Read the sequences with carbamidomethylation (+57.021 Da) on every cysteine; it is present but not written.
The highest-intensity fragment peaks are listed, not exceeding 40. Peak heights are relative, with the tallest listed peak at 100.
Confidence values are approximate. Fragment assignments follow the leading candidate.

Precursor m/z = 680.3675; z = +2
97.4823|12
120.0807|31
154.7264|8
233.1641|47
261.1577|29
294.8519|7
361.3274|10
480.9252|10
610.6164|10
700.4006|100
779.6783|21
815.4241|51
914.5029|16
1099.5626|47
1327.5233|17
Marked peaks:
- F immonium, 120.08
- a2, 233.16
- b2, 261.16
- y6, 700.40
- y7, 815.42
- y8, 914.50
- y10, 1099.56
Best match: FLANVDPVDTIR [90%]
PTMs: none | Elemental formula: C61H98N16O19 | Theoretical neutral mass: 1358.7194 Da | Mass error: +0.8 ppm | Explained intensity: 77% | Backbone bonds with an ion: 4 of 11 | Order taken from the database: F1-L2, A3-N4, P7-R12

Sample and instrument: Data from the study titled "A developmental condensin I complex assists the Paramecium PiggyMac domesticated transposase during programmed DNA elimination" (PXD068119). The biological source of the sample is Paramecium tetraurelia. For digestion, trypsin was used. The measurements were made on timsTOF Pro 2.